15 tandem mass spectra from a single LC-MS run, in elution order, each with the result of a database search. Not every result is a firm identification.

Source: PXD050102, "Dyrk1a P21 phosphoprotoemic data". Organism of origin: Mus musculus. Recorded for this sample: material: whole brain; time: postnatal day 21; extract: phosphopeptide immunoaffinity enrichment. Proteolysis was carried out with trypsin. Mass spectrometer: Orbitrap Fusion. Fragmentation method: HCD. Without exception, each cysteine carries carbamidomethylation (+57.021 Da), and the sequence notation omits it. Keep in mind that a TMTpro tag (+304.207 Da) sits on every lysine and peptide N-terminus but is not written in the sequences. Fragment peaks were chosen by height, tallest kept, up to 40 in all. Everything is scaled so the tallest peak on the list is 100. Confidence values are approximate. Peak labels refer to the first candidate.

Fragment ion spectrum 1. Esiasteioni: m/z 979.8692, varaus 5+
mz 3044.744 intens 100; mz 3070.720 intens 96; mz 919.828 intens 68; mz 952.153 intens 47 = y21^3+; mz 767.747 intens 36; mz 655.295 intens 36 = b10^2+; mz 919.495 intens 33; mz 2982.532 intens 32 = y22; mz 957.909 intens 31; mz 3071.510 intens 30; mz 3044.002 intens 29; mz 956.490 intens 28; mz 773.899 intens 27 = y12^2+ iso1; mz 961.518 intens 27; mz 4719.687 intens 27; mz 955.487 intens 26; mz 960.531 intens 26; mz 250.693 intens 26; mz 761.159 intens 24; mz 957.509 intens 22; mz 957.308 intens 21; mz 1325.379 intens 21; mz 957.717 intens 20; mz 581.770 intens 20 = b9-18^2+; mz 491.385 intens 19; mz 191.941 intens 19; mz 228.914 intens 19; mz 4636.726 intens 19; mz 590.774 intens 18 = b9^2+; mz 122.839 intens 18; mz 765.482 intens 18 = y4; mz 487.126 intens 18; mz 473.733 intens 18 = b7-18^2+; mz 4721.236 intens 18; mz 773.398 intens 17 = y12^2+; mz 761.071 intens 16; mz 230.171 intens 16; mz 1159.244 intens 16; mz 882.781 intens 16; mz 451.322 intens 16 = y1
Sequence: SHSSSSSSEENSSSSAAQPLLAGEKES[+79.9663]PSSAADDHSVQK (20%); or SHSSSSSSEENSSSS[+79.9663]AAQPLLAGEKESPSSAADDHSVQK (5%); or none of these (75%)
The fragments leave the site open.

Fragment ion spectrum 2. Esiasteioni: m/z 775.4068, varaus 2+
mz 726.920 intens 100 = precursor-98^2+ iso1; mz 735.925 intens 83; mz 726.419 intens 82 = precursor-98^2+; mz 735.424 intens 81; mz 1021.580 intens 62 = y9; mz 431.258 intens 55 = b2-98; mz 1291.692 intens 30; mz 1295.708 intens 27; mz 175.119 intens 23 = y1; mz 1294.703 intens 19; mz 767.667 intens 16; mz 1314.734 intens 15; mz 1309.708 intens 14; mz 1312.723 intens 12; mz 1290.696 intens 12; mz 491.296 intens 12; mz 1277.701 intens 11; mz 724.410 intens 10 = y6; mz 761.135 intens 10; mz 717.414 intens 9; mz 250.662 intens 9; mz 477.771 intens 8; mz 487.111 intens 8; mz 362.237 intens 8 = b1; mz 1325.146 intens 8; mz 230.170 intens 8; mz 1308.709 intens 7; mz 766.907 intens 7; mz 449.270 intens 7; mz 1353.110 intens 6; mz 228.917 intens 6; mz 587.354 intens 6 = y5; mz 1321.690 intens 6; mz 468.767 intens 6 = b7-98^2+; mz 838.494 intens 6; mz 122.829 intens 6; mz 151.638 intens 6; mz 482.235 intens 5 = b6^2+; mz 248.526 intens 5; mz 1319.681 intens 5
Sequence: GS[+79.9663]PSLHAVLER (98%)
Intensity explained: 44%; Species: Mus musculus; Order not shown by the fragments: P3-L5, A7-E10

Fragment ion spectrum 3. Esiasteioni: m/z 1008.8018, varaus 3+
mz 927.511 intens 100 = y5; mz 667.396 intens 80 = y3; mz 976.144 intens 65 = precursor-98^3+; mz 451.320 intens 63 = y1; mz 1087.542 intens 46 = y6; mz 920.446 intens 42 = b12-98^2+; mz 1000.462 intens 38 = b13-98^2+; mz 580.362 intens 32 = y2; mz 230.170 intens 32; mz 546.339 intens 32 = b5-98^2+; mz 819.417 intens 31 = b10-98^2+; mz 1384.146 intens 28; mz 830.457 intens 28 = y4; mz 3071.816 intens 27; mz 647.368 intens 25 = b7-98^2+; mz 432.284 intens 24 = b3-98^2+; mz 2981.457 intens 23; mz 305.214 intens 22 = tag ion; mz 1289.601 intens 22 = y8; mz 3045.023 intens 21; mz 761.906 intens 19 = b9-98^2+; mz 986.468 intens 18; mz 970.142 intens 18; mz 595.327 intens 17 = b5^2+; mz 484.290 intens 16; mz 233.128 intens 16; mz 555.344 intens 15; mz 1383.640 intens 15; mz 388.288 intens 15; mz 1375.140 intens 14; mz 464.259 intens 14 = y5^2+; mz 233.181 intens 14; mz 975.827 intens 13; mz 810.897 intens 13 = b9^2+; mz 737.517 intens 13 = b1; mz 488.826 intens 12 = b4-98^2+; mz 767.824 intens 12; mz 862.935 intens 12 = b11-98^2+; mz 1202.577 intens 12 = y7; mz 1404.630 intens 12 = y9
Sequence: KGS[+79.9663]LDSDNDDSDCPYSEK (99%)
Intensity explained: 72%; Species: Mus musculus; Order not shown by the fragments: G2-D5, S6-D9

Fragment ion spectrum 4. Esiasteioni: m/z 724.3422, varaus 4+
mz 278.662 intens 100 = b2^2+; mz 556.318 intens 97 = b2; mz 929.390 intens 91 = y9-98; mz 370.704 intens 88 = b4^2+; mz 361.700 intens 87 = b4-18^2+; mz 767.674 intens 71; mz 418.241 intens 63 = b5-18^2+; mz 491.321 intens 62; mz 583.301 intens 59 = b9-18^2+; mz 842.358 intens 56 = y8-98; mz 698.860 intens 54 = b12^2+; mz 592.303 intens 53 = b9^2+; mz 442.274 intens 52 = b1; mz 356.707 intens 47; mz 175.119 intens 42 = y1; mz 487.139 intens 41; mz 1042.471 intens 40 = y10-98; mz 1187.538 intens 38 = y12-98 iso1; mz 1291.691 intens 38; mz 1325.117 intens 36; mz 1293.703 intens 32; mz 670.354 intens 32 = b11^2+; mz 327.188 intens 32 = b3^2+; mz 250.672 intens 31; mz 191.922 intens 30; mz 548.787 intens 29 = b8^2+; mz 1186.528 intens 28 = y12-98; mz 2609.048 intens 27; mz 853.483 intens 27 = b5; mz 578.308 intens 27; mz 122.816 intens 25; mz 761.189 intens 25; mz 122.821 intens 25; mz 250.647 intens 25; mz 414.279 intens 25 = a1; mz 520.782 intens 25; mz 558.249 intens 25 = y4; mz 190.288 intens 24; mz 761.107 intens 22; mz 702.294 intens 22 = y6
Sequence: HNPSIGEGSVGGLTGSLSAS[+79.9663]GSHMDR (90%)
Intensity explained: 65%; Species: Mus musculus; Order not shown by the fragments: G6-G8, V10-G11, L13-S20, G21-S22, H23-D25

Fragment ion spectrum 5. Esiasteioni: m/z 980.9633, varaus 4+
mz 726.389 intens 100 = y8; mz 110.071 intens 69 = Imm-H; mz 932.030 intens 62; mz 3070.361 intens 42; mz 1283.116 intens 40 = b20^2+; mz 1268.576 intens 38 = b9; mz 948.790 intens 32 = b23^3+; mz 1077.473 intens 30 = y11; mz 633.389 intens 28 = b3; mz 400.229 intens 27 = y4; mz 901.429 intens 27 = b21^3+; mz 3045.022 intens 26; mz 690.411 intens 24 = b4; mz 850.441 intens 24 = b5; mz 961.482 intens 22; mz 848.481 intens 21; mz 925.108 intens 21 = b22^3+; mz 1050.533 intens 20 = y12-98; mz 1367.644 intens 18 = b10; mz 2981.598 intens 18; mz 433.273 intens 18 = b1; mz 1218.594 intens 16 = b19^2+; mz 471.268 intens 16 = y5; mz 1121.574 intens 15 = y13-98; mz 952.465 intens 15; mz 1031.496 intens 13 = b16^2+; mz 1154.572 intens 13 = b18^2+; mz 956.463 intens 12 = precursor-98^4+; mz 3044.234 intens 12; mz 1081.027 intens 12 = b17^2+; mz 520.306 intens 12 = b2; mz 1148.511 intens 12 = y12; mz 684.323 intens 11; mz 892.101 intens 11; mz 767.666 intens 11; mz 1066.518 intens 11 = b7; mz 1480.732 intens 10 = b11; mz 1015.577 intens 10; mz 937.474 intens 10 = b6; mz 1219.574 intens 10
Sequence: QSLGCSESDVLQTHNTVFQEHAAPSS[+79.9663]PGTAPAGR (85%); or QSLGCSESDVLQTHNTVFQEHAAPS[+79.9663]SPGTAPAGR (15%)
The fragments leave the site open.
Intensity explained: 71%; Species: Mus musculus; Order not shown by the fragments: S8-D9, Q12-T16, P24-S26, P27-T29, P31-R34

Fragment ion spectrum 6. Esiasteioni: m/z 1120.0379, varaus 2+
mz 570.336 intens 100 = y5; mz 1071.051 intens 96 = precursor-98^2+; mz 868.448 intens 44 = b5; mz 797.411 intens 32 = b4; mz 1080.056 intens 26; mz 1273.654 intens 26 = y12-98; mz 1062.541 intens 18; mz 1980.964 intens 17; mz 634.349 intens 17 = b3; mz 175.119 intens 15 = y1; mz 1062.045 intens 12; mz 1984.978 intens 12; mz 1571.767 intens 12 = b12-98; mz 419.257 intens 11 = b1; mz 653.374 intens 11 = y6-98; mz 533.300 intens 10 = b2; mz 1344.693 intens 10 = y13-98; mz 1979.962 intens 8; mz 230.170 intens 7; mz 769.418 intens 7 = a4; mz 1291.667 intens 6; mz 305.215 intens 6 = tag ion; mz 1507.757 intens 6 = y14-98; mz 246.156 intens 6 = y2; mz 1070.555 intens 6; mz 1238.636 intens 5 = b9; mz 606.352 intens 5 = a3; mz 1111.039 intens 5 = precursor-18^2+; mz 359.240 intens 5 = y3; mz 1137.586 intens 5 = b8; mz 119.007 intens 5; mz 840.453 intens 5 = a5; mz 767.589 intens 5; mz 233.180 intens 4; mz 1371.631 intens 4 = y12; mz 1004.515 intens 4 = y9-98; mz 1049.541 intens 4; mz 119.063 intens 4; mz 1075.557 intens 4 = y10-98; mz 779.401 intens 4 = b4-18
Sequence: NNTYAPTATSYT[+79.9663]PNLAR (95%)
Intensity explained: 77%; Species: Mus musculus; Order not shown by the fragments: P6-A8, S10-T12, P13-N14

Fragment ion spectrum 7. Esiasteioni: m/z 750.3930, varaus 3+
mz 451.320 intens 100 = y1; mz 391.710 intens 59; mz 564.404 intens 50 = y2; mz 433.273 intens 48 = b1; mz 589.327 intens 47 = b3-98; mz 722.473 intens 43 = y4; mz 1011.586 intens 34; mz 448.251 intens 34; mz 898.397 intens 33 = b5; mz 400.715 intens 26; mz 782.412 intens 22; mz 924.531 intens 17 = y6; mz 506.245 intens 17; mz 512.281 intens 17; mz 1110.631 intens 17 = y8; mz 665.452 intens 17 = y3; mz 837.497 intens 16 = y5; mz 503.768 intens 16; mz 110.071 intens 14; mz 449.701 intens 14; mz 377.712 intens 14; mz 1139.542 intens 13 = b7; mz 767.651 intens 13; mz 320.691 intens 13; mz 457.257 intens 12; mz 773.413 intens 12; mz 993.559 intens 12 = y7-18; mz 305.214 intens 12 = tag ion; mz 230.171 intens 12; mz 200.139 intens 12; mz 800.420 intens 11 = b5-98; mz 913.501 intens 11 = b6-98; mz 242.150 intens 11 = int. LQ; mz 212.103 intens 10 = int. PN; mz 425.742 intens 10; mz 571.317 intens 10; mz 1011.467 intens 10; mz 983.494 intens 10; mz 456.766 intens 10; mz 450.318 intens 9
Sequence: QSS[+79.9663]PNLQVSSDGTLK (85%); or QS[+79.9663]SPNLQVSSDGTLK (15%)
The fragments leave the site open.
Intensity explained: 54%; Species: Mus musculus; Order not shown by the fragments: S2-N5, L6-Q7, V8-S9

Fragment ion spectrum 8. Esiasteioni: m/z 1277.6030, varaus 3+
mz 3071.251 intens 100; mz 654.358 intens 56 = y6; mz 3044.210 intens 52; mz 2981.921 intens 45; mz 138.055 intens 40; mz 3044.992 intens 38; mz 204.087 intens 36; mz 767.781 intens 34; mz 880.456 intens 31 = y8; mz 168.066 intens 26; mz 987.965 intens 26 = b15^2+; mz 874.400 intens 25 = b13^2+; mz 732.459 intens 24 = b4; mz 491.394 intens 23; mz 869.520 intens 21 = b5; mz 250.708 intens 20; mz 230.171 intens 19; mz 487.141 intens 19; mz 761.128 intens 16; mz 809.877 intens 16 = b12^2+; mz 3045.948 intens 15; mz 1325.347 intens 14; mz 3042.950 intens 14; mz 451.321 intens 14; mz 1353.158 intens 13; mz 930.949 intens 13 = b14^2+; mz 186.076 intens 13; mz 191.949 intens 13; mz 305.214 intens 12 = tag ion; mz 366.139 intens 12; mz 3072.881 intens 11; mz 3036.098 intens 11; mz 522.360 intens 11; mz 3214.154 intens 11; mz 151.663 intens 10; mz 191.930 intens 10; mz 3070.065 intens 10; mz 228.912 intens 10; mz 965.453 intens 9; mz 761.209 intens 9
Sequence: SQLVHGCSQDSDELNPGGLGSAGGVGS[+79.9663]PEPPTSPR (55%); or SQLVHGCSQDSDELNPGGLGS[+79.9663]AGGVGSPEPPTSPR (5%); or none of these (40%)
The fragments leave the site open.

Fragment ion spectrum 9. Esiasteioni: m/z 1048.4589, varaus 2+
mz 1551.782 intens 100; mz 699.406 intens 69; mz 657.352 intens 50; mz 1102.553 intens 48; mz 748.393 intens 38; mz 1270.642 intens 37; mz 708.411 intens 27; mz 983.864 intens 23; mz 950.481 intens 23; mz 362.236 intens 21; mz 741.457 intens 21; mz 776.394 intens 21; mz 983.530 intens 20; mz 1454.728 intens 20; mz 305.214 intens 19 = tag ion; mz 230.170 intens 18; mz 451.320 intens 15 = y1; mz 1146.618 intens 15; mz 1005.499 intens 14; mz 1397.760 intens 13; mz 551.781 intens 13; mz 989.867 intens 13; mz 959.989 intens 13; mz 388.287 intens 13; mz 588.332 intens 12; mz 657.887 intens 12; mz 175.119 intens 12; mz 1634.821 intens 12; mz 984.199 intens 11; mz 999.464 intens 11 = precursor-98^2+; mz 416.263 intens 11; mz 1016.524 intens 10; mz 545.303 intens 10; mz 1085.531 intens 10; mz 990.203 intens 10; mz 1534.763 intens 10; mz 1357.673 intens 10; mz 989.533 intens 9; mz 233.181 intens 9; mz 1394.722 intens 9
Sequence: S[+79.9663]QGSTSNS[+79.9663]DWMK (15%); or S[+79.9663]QGS[+79.9663]TSNSDWMK (15%); or S[+79.9663]QGSTS[+79.9663]NSDWMK (10%); or S[+79.9663]QGST[+79.9663]SNSDWMK (5%); or none of these (55%)
The fragments leave the site open.

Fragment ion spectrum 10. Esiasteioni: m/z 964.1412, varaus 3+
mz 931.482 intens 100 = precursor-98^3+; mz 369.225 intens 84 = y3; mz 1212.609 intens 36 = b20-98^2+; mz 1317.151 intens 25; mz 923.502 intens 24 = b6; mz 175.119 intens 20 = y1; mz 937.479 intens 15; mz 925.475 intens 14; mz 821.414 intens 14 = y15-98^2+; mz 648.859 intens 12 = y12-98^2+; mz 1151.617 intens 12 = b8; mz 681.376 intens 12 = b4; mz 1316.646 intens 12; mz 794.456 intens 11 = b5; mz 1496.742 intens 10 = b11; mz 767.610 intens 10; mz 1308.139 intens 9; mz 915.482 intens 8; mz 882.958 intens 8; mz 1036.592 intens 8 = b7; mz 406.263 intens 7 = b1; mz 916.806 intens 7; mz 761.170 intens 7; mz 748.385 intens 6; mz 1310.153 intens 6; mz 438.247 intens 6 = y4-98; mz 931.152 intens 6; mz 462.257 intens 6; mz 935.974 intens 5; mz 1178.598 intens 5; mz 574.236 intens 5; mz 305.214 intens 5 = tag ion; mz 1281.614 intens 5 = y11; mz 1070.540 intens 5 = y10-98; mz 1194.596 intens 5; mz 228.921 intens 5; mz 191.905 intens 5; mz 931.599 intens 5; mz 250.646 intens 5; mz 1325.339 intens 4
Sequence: TSSTLEIDTEDLISTSSRNS[+79.9663]PPR (95%)
Intensity explained: 67%; Species: Mus musculus; Order not shown by the fragments: S2-T4, T9-D11, I13-S20

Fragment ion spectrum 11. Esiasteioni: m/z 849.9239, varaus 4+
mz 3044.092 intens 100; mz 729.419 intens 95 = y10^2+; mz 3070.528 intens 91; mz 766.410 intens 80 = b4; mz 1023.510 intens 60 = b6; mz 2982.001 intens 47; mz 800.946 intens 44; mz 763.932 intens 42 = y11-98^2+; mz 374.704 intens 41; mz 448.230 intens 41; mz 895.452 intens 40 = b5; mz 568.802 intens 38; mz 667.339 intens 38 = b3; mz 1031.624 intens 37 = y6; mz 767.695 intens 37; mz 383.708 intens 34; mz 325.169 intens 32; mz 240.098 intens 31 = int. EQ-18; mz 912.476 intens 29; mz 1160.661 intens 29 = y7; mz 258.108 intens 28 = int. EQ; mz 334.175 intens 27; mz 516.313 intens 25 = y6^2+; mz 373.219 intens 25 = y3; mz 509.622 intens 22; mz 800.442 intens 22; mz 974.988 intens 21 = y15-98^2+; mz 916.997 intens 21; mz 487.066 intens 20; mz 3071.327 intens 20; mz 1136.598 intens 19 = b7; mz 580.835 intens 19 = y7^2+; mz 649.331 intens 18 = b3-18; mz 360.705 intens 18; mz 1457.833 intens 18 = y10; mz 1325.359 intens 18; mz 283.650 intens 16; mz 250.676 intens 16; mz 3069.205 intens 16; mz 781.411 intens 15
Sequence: NM[+15.9949]TVEQLLTGS[+79.9663]PTS[+79.9663]PTVEPEKPTR (75%); or NM[+15.9949]TVEQLLTGSPT[+79.9663]S[+79.9663]PTVEPEKPTR (10%); or none of these (15%)
The fragments leave the site open.
Species: Mus musculus

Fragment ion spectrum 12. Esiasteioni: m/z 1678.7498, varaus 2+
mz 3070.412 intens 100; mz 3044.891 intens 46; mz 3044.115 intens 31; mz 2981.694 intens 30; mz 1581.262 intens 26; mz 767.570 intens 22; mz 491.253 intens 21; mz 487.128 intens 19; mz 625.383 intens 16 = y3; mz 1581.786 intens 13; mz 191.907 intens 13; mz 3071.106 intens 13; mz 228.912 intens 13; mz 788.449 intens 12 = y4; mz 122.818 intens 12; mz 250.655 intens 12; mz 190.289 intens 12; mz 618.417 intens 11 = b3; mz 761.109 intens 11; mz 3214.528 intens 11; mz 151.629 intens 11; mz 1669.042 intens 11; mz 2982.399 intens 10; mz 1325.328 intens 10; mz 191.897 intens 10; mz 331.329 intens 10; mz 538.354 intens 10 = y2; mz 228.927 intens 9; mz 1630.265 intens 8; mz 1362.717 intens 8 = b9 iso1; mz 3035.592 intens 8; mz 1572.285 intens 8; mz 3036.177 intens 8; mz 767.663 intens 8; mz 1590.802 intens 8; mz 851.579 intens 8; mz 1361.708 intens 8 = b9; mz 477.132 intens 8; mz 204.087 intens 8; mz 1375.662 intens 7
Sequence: SLLSHEFQDET[+79.9663]DTEEET[+79.9663]LYSSK (30%); or SLLSHEFQDET[+79.9663]DT[+79.9663]EEETLYSSK (20%); or SLLSHEFQDETDT[+79.9663]EEET[+79.9663]LYSSK (10%); or none of these (40%)
The fragments leave the site open.

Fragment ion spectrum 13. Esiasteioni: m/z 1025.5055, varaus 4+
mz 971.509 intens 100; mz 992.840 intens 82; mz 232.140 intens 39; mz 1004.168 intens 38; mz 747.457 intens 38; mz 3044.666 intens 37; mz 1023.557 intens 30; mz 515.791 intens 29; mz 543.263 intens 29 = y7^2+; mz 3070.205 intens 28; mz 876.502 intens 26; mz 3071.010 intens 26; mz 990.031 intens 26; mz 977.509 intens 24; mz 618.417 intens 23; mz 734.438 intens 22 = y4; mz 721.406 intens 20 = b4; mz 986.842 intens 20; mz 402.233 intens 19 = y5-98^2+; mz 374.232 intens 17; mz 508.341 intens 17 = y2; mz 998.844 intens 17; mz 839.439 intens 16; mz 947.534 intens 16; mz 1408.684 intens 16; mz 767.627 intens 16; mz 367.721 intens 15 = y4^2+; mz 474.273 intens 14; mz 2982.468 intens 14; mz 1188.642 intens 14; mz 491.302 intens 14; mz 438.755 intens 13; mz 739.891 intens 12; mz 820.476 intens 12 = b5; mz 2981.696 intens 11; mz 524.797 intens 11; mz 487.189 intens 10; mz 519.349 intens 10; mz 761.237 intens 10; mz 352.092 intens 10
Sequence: TVTDVS[+79.9663]TIDGNAAELVSGRPLSDTTEPSS[+79.9663]PEGK (15%); or TVTDVSTIDGNAAELVS[+79.9663]GRPLSDTTEPSS[+79.9663]PEGK (10%); or TVTDVSTIDGNAAELVSGRPLS[+79.9663]DTTEPSS[+79.9663]PEGK (10%); or TVTDVSTIDGNAAELVSGRPLSDTT[+79.9663]EPSS[+79.9663]PEGK (5%); or none of these (60%)
The fragments leave the site open.

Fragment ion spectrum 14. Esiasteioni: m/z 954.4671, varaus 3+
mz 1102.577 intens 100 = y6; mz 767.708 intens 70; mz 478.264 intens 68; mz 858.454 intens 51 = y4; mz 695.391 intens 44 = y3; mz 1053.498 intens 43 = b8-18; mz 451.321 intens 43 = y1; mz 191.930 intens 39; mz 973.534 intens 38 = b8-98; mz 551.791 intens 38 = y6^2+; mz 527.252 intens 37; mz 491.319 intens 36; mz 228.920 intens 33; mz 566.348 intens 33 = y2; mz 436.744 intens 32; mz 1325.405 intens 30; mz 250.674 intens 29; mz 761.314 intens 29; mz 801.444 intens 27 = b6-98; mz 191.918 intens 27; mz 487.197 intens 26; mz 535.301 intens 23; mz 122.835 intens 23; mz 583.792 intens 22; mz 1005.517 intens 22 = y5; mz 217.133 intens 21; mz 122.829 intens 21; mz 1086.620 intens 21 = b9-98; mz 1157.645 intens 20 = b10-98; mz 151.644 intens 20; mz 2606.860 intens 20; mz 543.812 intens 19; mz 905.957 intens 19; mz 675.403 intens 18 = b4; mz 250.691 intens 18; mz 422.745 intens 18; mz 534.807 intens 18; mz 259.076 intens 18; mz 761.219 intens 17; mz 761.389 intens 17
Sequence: LEGAGS[+79.9663]ATIAEVEM[+15.9949]PFYEDK (99%)
Intensity explained: 40%; Species: Mus musculus; Order not shown by the fragments: L1-A4, G5-M14

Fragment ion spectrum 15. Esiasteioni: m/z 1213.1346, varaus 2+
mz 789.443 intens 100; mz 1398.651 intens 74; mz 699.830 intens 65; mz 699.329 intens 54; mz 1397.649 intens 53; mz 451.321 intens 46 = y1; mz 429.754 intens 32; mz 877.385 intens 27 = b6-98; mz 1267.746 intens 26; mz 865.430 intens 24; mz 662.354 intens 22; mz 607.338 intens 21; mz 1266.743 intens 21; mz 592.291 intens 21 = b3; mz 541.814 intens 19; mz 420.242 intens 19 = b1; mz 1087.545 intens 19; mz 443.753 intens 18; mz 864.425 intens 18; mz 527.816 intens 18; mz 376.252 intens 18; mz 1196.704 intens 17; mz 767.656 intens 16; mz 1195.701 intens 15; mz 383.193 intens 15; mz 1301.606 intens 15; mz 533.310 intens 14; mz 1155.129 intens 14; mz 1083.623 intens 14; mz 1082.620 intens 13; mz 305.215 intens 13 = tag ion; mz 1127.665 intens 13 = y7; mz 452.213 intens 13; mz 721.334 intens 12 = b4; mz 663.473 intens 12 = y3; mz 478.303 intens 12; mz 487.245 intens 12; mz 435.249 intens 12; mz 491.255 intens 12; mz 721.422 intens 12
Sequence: DGDESS[+79.9663]PILTSFELVK (60%); or DGDES[+79.9663]SPILTSFELVK (30%)
The fragments leave the site open.
Species: Mus musculus